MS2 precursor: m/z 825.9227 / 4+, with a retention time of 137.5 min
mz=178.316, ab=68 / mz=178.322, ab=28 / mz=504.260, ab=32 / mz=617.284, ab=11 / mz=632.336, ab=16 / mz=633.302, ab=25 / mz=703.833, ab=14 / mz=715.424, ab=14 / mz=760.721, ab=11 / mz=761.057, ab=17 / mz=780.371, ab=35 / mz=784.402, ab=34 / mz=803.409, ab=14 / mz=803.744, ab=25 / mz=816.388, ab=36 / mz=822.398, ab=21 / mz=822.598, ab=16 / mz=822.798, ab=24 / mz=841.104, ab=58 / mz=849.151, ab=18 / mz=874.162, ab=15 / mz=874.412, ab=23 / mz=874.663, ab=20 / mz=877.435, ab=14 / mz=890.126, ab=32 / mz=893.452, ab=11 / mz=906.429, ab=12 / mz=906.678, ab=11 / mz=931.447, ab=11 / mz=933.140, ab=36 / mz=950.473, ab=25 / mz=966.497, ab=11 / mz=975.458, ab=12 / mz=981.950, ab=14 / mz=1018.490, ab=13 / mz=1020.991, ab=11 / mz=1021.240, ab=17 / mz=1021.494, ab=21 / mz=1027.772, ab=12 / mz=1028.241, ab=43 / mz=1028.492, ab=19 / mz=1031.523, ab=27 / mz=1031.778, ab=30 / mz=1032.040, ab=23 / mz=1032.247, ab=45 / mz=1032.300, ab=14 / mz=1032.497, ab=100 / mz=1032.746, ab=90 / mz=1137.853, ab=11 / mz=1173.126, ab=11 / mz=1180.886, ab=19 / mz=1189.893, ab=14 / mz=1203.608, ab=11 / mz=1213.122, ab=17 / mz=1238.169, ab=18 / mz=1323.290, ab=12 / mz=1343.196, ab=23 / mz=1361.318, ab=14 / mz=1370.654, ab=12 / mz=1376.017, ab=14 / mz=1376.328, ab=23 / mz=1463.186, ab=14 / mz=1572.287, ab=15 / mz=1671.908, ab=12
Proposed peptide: LGDNTC[Carbamidomethyl]AVAVHNHGPAIPQTLLAGLFEPMTR
ID confidence: 90%
Explained intensity: 35%
Backbone bonds with an ion: 10 of 30
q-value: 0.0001
Residues whose order the peaks leave open: L1-V10, H11-H13, G14-A16, I17-L22, P28-T30
Labelled peaks: {"y4": 504.260, "z5": 617.284, "y5": 633.302, "c13²⁺": 703.833, "b22³⁺": 760.721, "b22³⁺+i": 761.057, "y6": 780.371, "b23³⁺": 784.402, "b24³⁺": 803.409, "b24³⁺+i": 803.744, "c16²⁺": 816.388, "b25³⁺": 841.104, "z7": 877.435, "b26³⁺": 890.126, "y7": 893.452, "b27³⁺": 933.140, "y8": 950.473, "c10": 1018.490, "c24²⁺": 1213.122, "c26²⁺": 1343.196, "c30²⁺": 1572.287, "z15+H": 1671.908}

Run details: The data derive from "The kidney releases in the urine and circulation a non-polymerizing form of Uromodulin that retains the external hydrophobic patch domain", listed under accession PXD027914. The proteins were cleaved with trypsin. Spectra were acquired by EThcD fragmentation.